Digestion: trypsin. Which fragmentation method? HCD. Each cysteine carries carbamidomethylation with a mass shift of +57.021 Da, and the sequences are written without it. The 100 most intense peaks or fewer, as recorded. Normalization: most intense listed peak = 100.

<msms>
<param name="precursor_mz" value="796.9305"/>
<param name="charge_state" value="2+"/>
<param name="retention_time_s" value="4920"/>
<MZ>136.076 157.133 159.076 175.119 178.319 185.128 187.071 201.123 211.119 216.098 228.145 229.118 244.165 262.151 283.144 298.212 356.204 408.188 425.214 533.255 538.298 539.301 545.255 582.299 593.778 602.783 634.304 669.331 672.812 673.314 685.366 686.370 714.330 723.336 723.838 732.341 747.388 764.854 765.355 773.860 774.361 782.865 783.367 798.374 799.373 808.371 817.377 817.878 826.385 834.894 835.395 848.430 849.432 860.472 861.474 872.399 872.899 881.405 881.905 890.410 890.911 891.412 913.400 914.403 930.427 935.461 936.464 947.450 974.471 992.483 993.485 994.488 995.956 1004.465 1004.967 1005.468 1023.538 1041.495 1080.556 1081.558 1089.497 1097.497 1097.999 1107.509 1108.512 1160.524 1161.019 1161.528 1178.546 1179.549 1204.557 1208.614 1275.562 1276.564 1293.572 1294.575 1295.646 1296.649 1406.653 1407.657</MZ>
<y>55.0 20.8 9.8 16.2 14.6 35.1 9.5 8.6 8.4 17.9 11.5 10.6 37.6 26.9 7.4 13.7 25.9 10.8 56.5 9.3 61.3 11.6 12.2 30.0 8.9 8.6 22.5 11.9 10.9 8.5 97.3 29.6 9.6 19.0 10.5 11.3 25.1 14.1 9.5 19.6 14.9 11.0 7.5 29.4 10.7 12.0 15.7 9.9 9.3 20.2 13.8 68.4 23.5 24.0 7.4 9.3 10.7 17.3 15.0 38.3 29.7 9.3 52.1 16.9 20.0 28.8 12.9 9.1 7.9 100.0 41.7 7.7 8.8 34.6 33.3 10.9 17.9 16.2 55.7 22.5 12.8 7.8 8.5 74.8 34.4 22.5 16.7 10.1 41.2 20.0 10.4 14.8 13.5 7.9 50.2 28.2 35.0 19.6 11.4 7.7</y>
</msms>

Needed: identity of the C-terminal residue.
It is lysine (K).

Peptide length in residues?
Residues: 15.

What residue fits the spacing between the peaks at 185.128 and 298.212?
Difference 113.084, in line with leucine or isoleucine (L/I) (residue mass 113.084).

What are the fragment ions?
244.165 y2 +PK | 533.255 y5 +SSD | 634.304 y6 +T | 747.388 y7 +I | 860.472 y8 +I | 1023.538 y9 +Y | 1080.556 y10 +G | 1208.614 y11 +Q | 1295.646 y12 +S | 185.128 b2 +AL | 298.212 b3 +L | 157.133 a2 | 136.076 immonium Y | 861.474 y8 isotope | 1081.558 y10 isotope | 1296.649 y12 isotope

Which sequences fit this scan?
ALLSQGYIITSSDPK, probability 99%

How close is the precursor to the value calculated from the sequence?
The mass error is +0.4 ppm, as the calculated m/z is 796.9301.

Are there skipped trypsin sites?
Count: 0.

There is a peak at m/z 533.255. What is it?
The annotation at m/z 533.255 is y5, which stands for the last 5 residues (SSDPK), charge 1+.

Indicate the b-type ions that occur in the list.
b2 and b3.